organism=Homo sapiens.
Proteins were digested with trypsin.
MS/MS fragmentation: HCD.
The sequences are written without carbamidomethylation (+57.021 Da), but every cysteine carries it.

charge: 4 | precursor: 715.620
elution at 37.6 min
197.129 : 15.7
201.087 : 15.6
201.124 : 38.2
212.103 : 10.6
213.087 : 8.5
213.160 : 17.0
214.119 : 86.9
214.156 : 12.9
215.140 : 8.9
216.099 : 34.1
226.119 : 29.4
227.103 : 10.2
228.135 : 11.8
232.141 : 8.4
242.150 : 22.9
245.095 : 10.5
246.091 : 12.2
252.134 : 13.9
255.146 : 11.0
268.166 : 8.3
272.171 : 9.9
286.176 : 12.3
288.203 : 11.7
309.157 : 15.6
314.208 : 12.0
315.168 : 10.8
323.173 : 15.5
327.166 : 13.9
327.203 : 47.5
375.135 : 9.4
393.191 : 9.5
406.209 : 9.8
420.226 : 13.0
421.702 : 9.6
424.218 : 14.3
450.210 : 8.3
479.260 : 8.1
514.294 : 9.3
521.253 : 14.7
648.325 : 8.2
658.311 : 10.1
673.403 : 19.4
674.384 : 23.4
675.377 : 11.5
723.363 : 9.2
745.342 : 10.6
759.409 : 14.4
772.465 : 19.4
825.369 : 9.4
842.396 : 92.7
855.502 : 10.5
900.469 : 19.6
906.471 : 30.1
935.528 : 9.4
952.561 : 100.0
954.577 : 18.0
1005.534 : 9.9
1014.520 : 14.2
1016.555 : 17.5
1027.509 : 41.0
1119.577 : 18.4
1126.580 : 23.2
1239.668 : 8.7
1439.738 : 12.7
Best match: NVIVN(+0.98)MEPPPQTVAELVGKPSHQMSR
Estimated confidence: 0.55
Alternatives: NVIVNMEPPPQ(+0.98)TVAELVGKPSHQMSR (0.25); NVIVNMEPPPQTVAELVGKPSHQMSR at M+1 (0.05)
Taxon: Homo sapiens; Neutral mass: 2858.451 Da
Fragment matches under the best match:
197.129 : 15.7 = ?
201.087 : 15.6 = ?
201.124 : 38.2 = ?
212.103 : 10.6 = ?
213.087 : 8.5 = ?
213.160 : 17.0 = ?
214.119 : 86.9 = b2
214.156 : 12.9 = ?
215.140 : 8.9 = ?
216.099 : 34.1 = ?
226.119 : 29.4 = ?
227.103 : 10.2 = ?
228.135 : 11.8 = ?
232.141 : 8.4 = ?
242.150 : 22.9 = ?
245.095 : 10.5 = ?
246.091 : 12.2 = ?
252.134 : 13.9 = ?
255.146 : 11.0 = ?
268.166 : 8.3 = ?
272.171 : 9.9 = ?
286.176 : 12.3 = ?
288.203 : 11.7 = ?
309.157 : 15.6 = int. PQT-18
314.208 : 12.0 = ?
315.168 : 10.8 = ?
323.173 : 15.5 = int. PPQ
327.166 : 13.9 = int. PQT
327.203 : 47.5 = b3
375.135 : 9.4 = ?
393.191 : 9.5 = y3
406.209 : 9.8 = ?
420.226 : 13.0 = int. PPPQ
421.702 : 9.6 = y7^2
424.218 : 14.3 = int. PPQT
450.210 : 8.3 = int. PSHQ
479.260 : 8.1 = ?
514.294 : 9.3 = ?
521.253 : 14.7 = y4
648.325 : 8.2 = ?
658.311 : 10.1 = y5
673.403 : 19.4 = ?
674.384 : 23.4 = ?
675.377 : 11.5 = ?
723.363 : 9.2 = ?
745.342 : 10.6 = y6
759.409 : 14.4 = ?
772.465 : 19.4 = ?
825.369 : 9.4 = y7-17
842.396 : 92.7 = y7
855.502 : 10.5 = ?
900.469 : 19.6 = ?
906.471 : 30.1 = ?
935.528 : 9.4 = ?
952.561 : 100.0 = ?
954.577 : 18.0 = ?
1005.534 : 9.9 = ?
1014.520 : 14.2 = ?
1016.555 : 17.5 = ?
1027.509 : 41.0 = y9
1119.577 : 18.4 = ?
1126.580 : 23.2 = y10
1239.668 : 8.7 = y11
1439.738 : 12.7 = y13